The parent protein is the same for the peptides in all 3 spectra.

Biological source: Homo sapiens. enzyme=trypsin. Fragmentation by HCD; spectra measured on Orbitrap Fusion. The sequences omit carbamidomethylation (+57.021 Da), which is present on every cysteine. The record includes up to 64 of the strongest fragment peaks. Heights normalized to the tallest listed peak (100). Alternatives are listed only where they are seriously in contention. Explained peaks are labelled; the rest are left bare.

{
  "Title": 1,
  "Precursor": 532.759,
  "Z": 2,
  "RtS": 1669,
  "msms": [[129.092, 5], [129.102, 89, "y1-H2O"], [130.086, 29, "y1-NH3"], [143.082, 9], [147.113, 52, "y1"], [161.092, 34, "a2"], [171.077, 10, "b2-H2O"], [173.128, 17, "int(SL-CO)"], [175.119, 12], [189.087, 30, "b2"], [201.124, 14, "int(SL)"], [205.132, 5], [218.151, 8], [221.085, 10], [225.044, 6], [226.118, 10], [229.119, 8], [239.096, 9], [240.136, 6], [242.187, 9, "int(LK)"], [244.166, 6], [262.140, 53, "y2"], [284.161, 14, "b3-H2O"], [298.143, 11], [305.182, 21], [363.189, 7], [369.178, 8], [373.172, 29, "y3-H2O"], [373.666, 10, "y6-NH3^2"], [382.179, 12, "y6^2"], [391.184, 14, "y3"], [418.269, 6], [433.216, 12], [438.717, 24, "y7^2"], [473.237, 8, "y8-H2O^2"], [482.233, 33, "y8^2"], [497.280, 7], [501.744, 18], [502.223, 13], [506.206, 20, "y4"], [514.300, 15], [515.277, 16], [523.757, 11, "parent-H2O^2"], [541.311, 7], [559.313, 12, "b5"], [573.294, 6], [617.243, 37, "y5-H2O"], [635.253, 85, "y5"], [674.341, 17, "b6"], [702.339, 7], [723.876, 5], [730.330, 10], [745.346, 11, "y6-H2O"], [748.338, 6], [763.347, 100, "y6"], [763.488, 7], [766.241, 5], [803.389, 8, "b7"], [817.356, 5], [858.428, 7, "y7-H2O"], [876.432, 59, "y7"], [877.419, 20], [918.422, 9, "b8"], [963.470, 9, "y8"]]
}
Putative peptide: TSLKEDEDK (0.99)

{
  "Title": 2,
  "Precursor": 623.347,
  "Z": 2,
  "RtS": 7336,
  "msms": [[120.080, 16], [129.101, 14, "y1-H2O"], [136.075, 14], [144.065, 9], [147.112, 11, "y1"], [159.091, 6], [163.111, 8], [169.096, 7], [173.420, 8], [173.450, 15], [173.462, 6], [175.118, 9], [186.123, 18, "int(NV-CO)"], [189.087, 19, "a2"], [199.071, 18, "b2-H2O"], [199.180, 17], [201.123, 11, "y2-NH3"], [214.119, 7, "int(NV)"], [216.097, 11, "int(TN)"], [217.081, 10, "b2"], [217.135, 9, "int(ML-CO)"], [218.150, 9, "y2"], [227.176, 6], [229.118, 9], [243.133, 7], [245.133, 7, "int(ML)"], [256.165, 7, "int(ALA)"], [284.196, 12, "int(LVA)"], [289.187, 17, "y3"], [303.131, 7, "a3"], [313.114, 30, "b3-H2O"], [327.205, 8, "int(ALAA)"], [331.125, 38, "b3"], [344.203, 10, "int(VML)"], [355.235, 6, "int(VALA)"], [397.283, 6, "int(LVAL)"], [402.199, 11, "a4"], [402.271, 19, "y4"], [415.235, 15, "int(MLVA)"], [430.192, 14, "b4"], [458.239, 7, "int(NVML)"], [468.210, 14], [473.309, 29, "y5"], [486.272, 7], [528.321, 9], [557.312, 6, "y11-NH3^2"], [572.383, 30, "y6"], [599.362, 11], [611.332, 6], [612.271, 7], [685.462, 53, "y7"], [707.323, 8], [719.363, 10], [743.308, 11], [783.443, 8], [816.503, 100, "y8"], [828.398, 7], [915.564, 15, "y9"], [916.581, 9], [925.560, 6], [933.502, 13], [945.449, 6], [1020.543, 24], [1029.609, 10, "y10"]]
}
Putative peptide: DTNVMLVALAAK (0.99)

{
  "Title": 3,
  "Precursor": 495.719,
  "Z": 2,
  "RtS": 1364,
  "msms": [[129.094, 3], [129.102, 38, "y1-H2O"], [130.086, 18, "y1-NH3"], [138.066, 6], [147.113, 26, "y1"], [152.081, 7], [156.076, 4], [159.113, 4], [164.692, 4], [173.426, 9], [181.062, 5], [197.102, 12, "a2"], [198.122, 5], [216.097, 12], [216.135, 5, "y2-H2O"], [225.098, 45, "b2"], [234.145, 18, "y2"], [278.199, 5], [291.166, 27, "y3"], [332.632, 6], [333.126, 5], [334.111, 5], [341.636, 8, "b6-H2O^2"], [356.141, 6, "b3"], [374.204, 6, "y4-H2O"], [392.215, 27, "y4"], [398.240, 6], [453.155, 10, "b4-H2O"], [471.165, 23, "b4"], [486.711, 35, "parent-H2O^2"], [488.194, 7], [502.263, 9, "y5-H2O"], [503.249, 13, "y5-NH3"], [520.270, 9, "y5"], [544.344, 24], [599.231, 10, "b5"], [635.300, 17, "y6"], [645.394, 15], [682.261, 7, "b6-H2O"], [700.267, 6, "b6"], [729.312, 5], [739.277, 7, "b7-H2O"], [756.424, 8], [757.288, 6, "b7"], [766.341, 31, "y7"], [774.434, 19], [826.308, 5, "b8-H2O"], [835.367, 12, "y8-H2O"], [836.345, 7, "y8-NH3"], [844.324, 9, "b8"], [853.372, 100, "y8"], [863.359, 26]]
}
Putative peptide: HSMDQTGSK (0.99)

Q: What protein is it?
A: Cytoskeleton-associated protein 5 (CKAP5, Q14008).